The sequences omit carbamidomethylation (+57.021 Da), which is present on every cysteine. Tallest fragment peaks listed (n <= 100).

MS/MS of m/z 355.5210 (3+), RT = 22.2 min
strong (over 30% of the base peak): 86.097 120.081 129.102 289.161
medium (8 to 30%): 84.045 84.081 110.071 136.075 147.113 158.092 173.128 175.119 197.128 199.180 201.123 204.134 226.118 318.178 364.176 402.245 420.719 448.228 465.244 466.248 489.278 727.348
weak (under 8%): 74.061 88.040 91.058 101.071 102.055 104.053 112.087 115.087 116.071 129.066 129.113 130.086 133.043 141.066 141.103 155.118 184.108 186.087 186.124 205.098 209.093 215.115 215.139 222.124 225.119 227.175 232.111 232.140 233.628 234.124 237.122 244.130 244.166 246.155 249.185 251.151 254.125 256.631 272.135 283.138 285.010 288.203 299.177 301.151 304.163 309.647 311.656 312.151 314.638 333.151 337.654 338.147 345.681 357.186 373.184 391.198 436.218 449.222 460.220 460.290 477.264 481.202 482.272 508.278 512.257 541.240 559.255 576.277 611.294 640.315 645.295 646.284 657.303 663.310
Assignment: DKFGQSIGGR
Certainty: firm
Close rivals: none
PTMs: none | Formula: C45H73N15O15 | Theoretical neutral mass: 1063.5411 Da | Precursor error: +0.1 ppm | Measured neutral mass: 1063.541 Da | Residues the ladder does not order: D1-K2, G4-Q5
Peaks accounted for: imm(Q-NH3) = 84.045 | imm(K-NH3) = 84.081 | imm(L/I) = 86.097 | a1 = 88.040 | imm(Q) = 101.071 | imm(R-NH3) = 112.087 | imm(F) = 120.081 | imm(R) = 129.113 | y1-NH3 = 158.092 | int SI-CO = 173.128 | y1 = 175.119 | int GQ = 186.087 | int SI = 201.123 | int FG = 205.098 | y2-NH3 = 215.115 | b2-H2O = 226.118 | y2 = 232.140 | b2 = 244.130 | y3-NH3 = 272.135 | y3 = 289.161 | b3-H2O = 373.184 | b3 = 391.198 | y4 = 402.245 | y5 = 489.278 | b5-NH3 = 559.255 | b5 = 576.277 | b6-H2O = 645.295 | b6-NH3 = 646.284 | b6 = 663.310

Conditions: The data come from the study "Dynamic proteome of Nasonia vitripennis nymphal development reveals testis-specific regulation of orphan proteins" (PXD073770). organism=Nasonia vitripennis. Digest: trypsin. Mass spectrometer used: Q Exactive HF.